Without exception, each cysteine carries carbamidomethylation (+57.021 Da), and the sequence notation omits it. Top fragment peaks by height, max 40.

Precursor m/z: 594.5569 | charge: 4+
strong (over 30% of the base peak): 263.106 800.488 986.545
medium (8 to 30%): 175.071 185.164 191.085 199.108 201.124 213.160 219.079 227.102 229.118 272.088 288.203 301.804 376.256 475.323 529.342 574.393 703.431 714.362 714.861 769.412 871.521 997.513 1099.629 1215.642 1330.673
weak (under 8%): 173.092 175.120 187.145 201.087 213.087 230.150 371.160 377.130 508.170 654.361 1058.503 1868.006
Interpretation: MSSSDPDSKIDLLDAPEVVTKK (confidence 0.90)
Calculated mass: 2374.1938 Da | Error: +2.0 ppm | Explained intensity: 54% | Backbone bonds with an ion: 10 of 21 | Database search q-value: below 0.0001 | From protein: Tyrosine--tRNA ligase (SMACR_05150, A0A8S8ZM13) | Residues: 242-263 | Species: Sordaria macrospora | Precursor neutral mass: 2374.198 Da
Ions assigned:
ion	m/z
y3	376.256
y4	475.323
y5	574.393
y6	703.431
y7	800.488
y8	871.521
y9	986.545
y10	1099.629
y17	1868.006
b2	219.079
b5	508.170
a2	191.085
internal SS	175.071
internal PE-CO	199.108
internal VT	201.124
internal DP	213.087
internal PE	227.102
internal ID	229.118
internal TK	230.150
internal SSSD	377.130

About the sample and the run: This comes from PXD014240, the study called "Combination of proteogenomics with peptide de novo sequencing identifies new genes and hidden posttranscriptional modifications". The sample under study is from Sordaria macrospora. Sample conditions: strain: R19027 (wild type); genotype: wild type; genome: PRJNA391581; material: mycelium; time: 7 days; medium: BMM liquid medium; method: trypsin digestion, pH 8. The proteins had been digested by trypsin.